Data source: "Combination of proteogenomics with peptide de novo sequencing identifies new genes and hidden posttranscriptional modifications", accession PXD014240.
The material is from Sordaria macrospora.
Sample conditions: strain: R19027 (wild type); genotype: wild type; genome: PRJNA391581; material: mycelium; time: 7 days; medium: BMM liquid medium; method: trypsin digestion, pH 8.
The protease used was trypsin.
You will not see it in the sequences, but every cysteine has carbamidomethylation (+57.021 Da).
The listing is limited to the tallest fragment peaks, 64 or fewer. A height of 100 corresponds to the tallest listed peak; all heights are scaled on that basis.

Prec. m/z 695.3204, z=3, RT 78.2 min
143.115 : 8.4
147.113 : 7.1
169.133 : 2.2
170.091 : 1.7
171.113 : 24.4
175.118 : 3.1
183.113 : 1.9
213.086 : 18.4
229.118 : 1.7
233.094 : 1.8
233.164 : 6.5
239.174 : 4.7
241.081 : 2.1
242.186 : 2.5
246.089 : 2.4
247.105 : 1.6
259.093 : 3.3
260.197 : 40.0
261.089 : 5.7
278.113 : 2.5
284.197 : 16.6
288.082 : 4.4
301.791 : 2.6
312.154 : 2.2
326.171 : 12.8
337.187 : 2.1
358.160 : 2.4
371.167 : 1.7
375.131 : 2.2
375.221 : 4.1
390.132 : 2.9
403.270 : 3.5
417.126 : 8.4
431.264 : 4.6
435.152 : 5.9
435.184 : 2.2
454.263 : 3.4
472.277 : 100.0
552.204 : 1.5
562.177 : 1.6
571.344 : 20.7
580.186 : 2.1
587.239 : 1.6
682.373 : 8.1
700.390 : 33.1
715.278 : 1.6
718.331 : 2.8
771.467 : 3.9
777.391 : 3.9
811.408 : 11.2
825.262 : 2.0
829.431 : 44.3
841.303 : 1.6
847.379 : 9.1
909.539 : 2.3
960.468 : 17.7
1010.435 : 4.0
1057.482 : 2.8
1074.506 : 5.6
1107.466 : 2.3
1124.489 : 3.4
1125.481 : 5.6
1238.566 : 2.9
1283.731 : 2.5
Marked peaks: 147.113 = y1 +K, 260.197 = y2 +L, 375.221 = y3 +D, 472.277 = y4 +P, 571.344 = y5 +V, 700.390 = y6 +E, 829.431 = y7 +E, 960.468 = y8 +M, 1074.506 = y9 +N, 171.113 = b2 +VA, 284.197 = b3 +L, 431.264 = b4 +F, 718.331 = b7 +N(+0.98)GD, 847.379 = b8 +E, 1010.435 = b9 +Y, 1124.489 = b10 +N, 242.186 = y2-H2O, 454.263 = y4-H2O, 682.373 = y6-H2O, 811.408 = y7-H2O, 1057.482 = y9-NH3, 1107.466 = b10-NH3, 143.115 = a2, 403.270 = a4, 213.086 = int. PD, 229.118 = int. EV, 233.094 = int. ME-CO, 241.081 = int. EE-H2O, 246.089 = int. NM, 259.093 = int. EE, 261.089 = int. ME, 278.113 = int. YN, 288.082 = int. N(+0.98)GD, 312.154 = int. VPD, 326.171 = int. EVP, 358.160 = int. EEV, 375.131 = int. NME, 390.132 = int. MEE, 417.126 = int. N(+0.98)GDE, 435.152 = int. FN(+0.98)GD
Call: VALFN(+0.98)GDEYNMEEVPDLK
ID confidence: 0.95
PTMs: deamidation on N5
Share of listed intensity explained: 88%
Cleavages seen: 14 of 17
Observed mass: 2082.939 Da
Order not shown by the fragments: V1-A2, N5-D7